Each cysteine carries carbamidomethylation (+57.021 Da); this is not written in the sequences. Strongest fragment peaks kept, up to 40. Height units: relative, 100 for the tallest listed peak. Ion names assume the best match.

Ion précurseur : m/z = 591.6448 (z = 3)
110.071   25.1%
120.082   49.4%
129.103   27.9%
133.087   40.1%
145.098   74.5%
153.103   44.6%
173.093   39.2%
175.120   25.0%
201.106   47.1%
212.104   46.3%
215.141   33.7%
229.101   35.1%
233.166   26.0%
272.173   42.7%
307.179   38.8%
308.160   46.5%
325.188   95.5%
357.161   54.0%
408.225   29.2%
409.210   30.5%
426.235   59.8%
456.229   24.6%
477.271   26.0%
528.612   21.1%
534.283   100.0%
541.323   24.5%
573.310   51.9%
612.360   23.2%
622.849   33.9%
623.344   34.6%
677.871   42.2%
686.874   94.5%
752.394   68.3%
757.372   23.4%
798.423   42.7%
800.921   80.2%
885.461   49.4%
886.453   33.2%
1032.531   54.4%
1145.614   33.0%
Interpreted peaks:
  541.323 y4
  612.360 y5
  798.423 y7
  885.461 y8
  1145.614 y10
  573.310 y10²⁺
  622.849 y11²⁺
  686.874 y12²⁺
  752.394 y13²⁺
  800.921 y14²⁺
  534.283 y14³⁺
  173.093 b2
  1032.531 b10
  129.103 y1-H2O
  677.871 y12-H2O²⁺
  145.098 a2
  201.106 int PM-CO
  229.101 int PM
  357.161 int PMQ
  456.229 int PMQV
  110.071 immonium H
  120.082 immonium F
Peptide call: TAPMQVLFSGEATHRK 99%
Chemical formula: C77H125N23O23S; Calculated monoisotopic mass: 1771.9039 Da; Precursor error: +4.9 ppm; Source protein: Spermine oxidase (SMOX, Q9NWM0); Location: 509-524; Taxon: Homo sapiens

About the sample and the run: The sample was obtained from Homo sapiens. The digest was prepared with trypsin. For these spectra the fragmentation method was HCD.